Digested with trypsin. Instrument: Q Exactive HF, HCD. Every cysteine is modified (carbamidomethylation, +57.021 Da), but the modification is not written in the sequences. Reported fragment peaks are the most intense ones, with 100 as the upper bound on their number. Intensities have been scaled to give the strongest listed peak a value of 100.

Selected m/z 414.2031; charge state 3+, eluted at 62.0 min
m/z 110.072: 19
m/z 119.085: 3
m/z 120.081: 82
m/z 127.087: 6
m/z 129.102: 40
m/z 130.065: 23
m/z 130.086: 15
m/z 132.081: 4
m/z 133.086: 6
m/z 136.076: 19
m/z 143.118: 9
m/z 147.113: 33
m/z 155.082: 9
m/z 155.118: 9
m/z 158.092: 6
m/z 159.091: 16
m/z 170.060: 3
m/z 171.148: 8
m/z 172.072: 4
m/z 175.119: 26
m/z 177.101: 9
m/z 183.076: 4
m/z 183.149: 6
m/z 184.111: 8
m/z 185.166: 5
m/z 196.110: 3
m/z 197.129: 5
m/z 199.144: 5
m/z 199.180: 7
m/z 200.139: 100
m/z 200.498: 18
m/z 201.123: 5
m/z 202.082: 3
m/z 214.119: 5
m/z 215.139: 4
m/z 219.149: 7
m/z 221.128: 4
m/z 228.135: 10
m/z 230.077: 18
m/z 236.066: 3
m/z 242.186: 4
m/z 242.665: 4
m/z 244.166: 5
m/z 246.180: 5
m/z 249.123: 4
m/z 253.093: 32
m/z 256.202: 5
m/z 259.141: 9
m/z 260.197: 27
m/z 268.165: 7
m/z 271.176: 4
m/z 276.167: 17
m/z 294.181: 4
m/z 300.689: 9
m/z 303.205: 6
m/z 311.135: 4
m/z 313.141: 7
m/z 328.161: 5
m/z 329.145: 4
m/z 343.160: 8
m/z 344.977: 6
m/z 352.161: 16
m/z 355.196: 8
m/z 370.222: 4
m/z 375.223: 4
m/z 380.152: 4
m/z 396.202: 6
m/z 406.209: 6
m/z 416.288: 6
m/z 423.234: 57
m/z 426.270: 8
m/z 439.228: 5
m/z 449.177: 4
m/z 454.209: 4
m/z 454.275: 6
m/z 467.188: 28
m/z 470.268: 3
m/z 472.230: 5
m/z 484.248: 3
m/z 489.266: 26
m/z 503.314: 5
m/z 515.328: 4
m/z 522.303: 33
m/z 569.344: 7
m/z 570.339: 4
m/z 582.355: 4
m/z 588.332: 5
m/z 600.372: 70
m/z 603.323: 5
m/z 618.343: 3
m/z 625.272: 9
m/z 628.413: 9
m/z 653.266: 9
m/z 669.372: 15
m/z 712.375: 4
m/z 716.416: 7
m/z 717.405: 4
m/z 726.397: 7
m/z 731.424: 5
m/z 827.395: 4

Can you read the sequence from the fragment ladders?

The precursor appears at m/z 414.2031 with charge 3+; its neutral mass is 1239.587 Da.

Reading the y ions from the C-terminus, with water plus a proton (19.018) as the start:
y1 147.113: +128.095 = K
y2 260.197: +113.084 = L/I
y3 375.223: +115.026 = D
y4 489.266: +114.043 = N
y5 588.332: +99.066 = V
Gap between the last y ion and the whole peptide (MH+): 652.26 = a stretch of undetermined residues

Starting from a proton (1.007), the b series reads from the N-terminus:
b2 253.093: +252.086 = a mass that would fit D + H
b3 352.161: +99.068 = V
b4 467.188: +115.027 = D
b5 653.266: +186.078 = W

Together the steps give {252.086}VDWVNDLK, with each open stretch written as its mass. Mass does not tell L from I, so L stands for either.

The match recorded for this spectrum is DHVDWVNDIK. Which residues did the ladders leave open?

Gap 252.086 -> DH (252.086)
The whole peptide comes to 1239.588 Da, against 1239.587 measured.

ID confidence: confident
Peak annotations: 129.102 y1-H2O, 147.113 y1, 253.093 b2, 467.188 b4, 260.197 y2, 489.266 y4, 110.072 imm. H, 159.091 imm. W, 352.161 b3, 130.086 y1-NH3, 653.266 b5, 625.272 a5, 343.160 int NDI, 588.332 y5, 329.145 int VND, 242.186 y2-H2O, 449.177 b4-H2O, 375.223 y3